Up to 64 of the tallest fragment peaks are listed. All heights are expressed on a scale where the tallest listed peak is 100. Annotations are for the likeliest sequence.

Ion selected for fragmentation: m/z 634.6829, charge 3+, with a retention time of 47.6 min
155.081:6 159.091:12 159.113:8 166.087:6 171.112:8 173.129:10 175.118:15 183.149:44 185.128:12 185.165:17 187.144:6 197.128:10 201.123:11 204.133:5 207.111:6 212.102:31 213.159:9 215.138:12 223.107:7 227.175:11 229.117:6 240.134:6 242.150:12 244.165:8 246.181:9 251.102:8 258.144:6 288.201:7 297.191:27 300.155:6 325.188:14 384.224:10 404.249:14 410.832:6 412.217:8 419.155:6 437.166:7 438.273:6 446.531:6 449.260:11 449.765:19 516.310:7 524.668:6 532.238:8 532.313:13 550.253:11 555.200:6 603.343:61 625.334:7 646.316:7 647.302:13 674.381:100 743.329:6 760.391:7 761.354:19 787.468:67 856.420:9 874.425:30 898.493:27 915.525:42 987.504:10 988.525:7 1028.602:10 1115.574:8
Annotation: 246.181: y2; 159.113: y3 2+; 404.249: y4; 532.313: y5; 603.343: y6; 674.381: y7; 787.468: y8; 915.525: y9; 1028.602: y10; 212.102: b3; 325.188: b4; 412.217: b5; 646.316: b7; 761.354: b8; 874.425: b9; 987.504: b10; 1115.574: b11; 258.144: y5-NH3 2+; 898.493: y9-NH3; 449.260: y9-H2O 2+; 743.329: b8-H2O; 856.420: b9-H2O; 297.191: a4; 384.224: a5; 155.081: internal GP; 171.112: internal AV; 173.129: internal IS-CO; 185.128: internal LA; 201.123: internal IS; 223.107: internal SY-CO; 227.175: internal LI; 229.117: internal DL; 242.150: internal IQ; 251.102: internal SY; 300.155: internal ADL; 437.166: internal SYAD; 647.302: internal PISYAD
Candidates, best first:
* GGPISYADLIQLAAQSAVK 0.99
Modifications: none | Precursor error: +0.5 ppm | Residues the ladder does not order: G1-P3, Y6-A7, V18-K19

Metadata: The biological source of the sample is Nicotiana benthamiana. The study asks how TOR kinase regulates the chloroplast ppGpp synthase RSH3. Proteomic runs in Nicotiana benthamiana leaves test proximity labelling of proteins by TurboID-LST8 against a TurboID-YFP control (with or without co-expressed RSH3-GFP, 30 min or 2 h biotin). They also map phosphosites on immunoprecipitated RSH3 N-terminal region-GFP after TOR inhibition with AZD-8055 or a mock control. Sample conditions: material: leaf; treatment: biotin labelling; time: 2 h; extract: streptavidin enrichment of biotinylated proteins. Enzyme: trypsin. Instrument = Q Exactive; fragmentation = HCD.